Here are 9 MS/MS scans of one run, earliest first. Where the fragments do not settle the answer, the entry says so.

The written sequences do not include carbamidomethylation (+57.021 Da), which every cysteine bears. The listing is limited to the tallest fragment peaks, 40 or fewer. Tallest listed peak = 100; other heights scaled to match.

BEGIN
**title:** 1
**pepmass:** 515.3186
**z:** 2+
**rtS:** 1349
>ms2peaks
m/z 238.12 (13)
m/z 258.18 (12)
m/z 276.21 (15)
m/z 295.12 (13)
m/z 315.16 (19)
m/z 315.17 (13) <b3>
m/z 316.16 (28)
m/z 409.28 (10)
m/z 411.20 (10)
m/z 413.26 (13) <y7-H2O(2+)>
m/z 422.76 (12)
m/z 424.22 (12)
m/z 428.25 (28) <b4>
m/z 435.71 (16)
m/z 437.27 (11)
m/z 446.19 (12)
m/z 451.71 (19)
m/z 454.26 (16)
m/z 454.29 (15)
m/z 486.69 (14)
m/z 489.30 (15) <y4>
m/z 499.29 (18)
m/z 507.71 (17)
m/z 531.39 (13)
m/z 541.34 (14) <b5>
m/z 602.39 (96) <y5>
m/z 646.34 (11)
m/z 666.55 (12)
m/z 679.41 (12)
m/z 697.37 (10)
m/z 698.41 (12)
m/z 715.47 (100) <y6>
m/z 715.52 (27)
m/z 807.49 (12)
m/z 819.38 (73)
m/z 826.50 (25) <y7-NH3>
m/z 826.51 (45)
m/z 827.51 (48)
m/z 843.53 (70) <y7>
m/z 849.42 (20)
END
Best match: SVQIIVDKK (confident, 98%)
Modifications: none; Elemental formula: C46H84N12O14; Calculated mass: 1028.6230 Da; Precursor mass error: -0.3 ppm; Explained intensity: 39%; Protein's organism: Flavobacterium johnsoniae; Cleavage: one end was not made by the enzyme

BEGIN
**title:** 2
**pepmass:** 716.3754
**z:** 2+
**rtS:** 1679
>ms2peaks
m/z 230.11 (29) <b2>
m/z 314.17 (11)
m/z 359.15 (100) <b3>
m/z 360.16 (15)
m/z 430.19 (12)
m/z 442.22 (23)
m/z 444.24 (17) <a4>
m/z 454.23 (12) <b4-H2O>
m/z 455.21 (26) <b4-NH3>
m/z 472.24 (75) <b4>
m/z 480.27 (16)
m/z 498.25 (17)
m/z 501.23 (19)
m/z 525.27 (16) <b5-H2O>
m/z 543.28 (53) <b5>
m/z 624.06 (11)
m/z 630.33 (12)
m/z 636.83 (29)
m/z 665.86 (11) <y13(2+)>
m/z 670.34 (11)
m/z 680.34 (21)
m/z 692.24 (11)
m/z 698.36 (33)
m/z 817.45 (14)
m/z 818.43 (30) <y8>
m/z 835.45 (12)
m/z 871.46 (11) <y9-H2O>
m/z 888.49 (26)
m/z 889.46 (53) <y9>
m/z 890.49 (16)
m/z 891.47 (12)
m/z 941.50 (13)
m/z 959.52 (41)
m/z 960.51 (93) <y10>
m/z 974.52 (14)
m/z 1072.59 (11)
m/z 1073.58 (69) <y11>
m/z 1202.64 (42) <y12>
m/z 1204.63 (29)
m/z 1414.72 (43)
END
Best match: TQEIAATSSTVN(-17.03)VK (unlikely, 35%)

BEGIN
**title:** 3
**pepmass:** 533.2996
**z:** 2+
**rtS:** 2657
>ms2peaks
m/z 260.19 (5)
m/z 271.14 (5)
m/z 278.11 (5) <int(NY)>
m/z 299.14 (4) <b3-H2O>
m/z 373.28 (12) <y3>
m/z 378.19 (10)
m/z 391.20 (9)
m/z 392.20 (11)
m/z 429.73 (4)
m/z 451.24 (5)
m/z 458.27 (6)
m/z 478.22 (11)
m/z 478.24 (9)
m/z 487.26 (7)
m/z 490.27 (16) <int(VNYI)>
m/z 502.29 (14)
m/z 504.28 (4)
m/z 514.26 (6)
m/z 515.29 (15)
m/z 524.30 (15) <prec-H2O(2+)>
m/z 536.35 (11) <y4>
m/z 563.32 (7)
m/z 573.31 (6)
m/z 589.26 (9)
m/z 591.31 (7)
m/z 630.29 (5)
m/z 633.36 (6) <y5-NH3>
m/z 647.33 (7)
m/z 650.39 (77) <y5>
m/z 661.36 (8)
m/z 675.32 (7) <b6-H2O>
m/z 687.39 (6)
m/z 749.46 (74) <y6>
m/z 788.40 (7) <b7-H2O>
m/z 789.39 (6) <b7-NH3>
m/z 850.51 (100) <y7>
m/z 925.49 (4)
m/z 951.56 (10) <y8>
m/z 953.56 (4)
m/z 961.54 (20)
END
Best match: NTTVNYILK (confident, 99%)
Modifications: none; Elemental formula: C48H80N12O15; Calculated mass: 1064.5866 Da; Precursor mass error: -1.8 ppm; Explained intensity: 63%; Protein's organism: Flavobacterium johnsoniae; Cleavage: one end was not made by the enzyme

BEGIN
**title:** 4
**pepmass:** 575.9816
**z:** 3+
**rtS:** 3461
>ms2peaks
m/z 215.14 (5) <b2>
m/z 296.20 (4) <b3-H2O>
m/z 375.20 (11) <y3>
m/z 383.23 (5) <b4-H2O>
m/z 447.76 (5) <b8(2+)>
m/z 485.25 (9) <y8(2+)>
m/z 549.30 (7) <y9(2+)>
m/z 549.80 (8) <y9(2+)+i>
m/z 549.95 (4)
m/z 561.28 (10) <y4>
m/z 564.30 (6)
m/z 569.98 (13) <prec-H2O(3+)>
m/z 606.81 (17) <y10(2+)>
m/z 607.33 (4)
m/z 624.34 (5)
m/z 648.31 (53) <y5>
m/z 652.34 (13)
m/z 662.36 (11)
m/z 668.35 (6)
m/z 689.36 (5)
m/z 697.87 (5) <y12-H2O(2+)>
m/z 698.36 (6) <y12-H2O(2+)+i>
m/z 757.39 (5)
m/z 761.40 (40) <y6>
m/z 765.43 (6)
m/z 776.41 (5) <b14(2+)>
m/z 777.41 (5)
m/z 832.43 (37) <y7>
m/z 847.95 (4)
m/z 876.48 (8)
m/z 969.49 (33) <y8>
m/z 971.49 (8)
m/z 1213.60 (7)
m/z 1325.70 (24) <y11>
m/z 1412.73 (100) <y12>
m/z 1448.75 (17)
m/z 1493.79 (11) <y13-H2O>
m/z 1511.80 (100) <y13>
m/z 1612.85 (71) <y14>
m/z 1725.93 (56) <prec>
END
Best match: LTVSLDKHAISWAER (confident, 99%)
Modifications: none; Elemental formula: C77H124N22O23; Calculated mass: 1724.9210 Da; Precursor mass error: +1.2 ppm; Explained intensity: 85%; Protein's organism: Flavobacterium johnsoniae; Cleavage: one end was not made by the enzyme

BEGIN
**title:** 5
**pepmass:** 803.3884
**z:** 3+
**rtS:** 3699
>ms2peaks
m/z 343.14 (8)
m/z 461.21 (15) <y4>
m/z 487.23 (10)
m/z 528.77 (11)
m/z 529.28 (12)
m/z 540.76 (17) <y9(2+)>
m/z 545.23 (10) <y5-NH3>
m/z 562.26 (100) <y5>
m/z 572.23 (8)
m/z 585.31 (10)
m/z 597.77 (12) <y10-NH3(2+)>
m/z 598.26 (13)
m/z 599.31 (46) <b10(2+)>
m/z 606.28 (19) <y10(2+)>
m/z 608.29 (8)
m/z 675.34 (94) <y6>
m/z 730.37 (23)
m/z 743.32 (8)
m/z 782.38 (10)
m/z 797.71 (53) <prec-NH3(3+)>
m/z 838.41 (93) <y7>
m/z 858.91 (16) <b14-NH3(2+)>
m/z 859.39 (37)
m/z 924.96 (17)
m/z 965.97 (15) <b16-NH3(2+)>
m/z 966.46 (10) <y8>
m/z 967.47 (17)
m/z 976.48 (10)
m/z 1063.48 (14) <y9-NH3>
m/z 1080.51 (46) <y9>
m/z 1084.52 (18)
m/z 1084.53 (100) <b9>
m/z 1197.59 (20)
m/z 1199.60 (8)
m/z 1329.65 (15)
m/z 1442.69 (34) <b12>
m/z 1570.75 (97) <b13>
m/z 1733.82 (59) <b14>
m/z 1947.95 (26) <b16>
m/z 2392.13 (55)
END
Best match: IVLRDENDELMNQYLTNN(+0.98)GR (probable, 85%); else IVLRDENDELMNQYLTN(+0.98)NGR (unlikely, 5%)
The doubt is over which residue is modified.
Modifications: deamidation on N18; Elemental formula: C100H162N30O37S; Calculated mass: 2407.1438 Da; Precursor mass error: -0.2 ppm; Explained intensity: 73%; Protein's organism: Flavobacterium johnsoniae

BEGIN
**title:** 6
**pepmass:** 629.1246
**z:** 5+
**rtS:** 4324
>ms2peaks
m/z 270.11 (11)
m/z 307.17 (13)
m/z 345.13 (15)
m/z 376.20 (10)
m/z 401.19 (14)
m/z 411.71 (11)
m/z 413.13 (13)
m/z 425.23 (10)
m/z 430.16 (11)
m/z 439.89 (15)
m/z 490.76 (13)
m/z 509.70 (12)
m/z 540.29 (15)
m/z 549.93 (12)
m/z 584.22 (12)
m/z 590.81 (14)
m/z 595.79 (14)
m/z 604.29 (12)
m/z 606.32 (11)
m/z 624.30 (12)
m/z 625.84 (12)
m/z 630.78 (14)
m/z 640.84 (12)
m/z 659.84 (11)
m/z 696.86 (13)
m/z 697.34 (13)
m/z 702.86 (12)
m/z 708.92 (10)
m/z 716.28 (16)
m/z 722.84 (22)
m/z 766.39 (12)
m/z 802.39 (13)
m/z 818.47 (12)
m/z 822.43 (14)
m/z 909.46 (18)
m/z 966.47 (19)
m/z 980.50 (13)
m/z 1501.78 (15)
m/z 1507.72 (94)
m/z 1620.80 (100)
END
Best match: not identified

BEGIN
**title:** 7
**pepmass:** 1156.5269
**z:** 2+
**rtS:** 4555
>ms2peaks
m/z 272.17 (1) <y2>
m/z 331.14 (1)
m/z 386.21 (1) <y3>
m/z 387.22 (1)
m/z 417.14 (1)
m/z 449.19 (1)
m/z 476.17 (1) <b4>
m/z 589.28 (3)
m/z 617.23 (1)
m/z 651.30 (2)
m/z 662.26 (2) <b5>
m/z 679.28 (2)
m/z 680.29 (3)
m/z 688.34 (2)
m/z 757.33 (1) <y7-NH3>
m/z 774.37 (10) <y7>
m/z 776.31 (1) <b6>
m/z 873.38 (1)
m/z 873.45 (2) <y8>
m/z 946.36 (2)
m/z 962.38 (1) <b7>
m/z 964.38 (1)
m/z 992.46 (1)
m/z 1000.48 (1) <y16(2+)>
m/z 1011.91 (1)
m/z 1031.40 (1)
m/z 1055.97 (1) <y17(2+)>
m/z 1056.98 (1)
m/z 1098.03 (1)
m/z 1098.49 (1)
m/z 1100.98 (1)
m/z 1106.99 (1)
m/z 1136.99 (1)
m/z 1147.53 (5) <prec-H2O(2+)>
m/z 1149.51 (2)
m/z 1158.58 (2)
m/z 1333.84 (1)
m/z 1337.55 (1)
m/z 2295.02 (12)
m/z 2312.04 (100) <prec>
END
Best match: SNQ(-17.03)YWNWNSYLVSVSDNPR (unlikely, 25%); else SN(-17.03)QYWNWNSYLVSVSDNPR (unlikely, 25%); else SNQYWN(-17.03)WNSYLVSVSDNPR (unlikely, 15%)
The doubt is over which residue is modified.

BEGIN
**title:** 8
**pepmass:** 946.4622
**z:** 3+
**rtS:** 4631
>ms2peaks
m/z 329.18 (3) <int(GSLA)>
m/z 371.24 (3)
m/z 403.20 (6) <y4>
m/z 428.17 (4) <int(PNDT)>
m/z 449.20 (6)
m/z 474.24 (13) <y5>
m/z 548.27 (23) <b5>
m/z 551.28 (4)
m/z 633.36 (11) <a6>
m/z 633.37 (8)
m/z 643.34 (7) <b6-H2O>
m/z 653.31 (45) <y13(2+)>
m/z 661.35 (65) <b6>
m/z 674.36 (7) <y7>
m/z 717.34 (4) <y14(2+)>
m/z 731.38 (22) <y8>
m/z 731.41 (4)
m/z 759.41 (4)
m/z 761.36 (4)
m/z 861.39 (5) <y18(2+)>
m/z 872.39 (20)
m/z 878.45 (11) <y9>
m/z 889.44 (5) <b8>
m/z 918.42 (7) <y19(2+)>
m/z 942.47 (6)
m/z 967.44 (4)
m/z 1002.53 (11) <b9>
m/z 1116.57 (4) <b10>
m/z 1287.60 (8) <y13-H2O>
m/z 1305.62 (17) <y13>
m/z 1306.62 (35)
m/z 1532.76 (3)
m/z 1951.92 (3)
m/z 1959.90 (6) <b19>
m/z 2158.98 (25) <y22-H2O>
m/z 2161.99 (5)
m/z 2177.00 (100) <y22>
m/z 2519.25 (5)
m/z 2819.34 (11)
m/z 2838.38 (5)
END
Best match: YVIDGIPMLNSGSGQPNDTFGSLAGGNR (probable, 90%)
Modifications: none; Elemental formula: C121H189N35O42S; Calculated mass: 2836.3450 Da; Precursor mass error: +7.0 ppm; Explained intensity: 76%; Protein's organism: Flavobacterium johnsoniae; Cleavage: one end was not made by the enzyme

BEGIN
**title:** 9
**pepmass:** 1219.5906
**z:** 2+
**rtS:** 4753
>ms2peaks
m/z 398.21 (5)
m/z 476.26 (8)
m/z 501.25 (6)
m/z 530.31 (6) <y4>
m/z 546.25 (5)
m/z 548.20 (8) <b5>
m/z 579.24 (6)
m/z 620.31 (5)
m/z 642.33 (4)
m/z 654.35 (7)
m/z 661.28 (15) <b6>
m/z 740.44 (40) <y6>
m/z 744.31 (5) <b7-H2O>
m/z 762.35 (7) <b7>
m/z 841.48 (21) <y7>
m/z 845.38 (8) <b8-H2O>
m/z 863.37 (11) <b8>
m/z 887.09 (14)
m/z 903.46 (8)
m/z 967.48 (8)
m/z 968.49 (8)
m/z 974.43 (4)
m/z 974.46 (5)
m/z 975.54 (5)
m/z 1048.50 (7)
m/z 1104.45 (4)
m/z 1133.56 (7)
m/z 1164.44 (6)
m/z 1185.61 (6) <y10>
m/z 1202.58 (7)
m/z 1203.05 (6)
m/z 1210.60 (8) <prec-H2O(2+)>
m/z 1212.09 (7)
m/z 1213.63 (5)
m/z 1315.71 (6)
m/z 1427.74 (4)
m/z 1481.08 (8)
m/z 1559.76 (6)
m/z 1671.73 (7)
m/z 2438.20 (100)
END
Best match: N(+0.98)ETAMLTTFNEVNMTPINQIR (probable, 85%)
Modifications: deamidation on N1; Elemental formula: C103H168N28O36S2; Calculated mass: 2437.1617 Da; Precursor mass error: +2.0 ppm; Explained intensity: 33%

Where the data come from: Sample: Flavobacterium johnsoniae. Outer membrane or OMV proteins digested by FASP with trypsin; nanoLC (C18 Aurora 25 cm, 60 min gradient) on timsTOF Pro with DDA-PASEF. The enzyme used for digestion was trypsin. Acquired on timsTOF Pro.